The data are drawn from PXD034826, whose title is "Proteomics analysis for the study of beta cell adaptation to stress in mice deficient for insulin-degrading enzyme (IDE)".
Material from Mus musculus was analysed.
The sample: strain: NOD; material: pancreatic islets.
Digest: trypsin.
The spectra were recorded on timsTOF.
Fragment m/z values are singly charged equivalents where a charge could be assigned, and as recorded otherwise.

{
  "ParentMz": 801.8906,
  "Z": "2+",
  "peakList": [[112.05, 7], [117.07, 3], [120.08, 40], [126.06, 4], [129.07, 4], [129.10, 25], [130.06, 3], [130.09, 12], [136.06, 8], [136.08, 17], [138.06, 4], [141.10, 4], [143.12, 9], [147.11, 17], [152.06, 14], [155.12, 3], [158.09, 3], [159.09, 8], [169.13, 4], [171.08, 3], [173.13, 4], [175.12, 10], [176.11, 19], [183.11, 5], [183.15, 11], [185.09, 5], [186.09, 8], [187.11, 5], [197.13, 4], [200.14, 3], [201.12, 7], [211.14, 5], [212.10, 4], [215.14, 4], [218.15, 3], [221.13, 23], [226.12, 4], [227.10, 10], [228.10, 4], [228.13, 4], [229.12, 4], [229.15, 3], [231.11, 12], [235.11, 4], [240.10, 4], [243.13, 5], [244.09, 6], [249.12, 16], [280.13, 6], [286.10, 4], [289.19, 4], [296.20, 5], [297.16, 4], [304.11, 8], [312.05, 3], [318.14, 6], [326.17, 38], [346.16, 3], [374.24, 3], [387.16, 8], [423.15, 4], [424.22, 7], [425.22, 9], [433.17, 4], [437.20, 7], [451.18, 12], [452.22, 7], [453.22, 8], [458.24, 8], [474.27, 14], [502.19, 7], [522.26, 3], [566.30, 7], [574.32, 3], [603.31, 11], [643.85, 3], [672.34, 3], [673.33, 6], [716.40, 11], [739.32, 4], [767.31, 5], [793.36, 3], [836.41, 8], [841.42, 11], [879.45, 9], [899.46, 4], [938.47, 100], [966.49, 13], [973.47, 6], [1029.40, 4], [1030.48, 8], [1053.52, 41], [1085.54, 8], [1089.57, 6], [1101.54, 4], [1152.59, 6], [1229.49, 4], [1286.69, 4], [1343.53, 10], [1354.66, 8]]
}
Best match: FTSDVSSYLEGQAAK
Confidence: probable
Modified residues: none
Chemical formula: C70H107N17O26
Precursor error: +5.8 ppm
Bond coverage: 11 of 14
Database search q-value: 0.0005
From protein: Pro-glucagon (Gcg, P55095)
Neutral mass: 1601.767 Da
Annotation:
Imm-F 120.08
y1-H2O 129.10
y1-NH3 130.09
Imm-Y 136.08
y1 147.11
y2-H2O 200.14
y2-NH3 201.12
y2 218.15
a2 221.13
b2-H2O 231.11
b2 249.12
int(TSD-H2O) 286.10
y3 289.19
int(TSD) 304.11
b3-H2O 318.14
b4-H2O 433.17
int(VSSY) 437.20
b4 451.18
y5 474.27
y6 603.31
y7 716.40
parent-NH3++ 793.36
y8 879.45
y9 966.49
y10 1053.52
y11 1152.59
y13 1354.66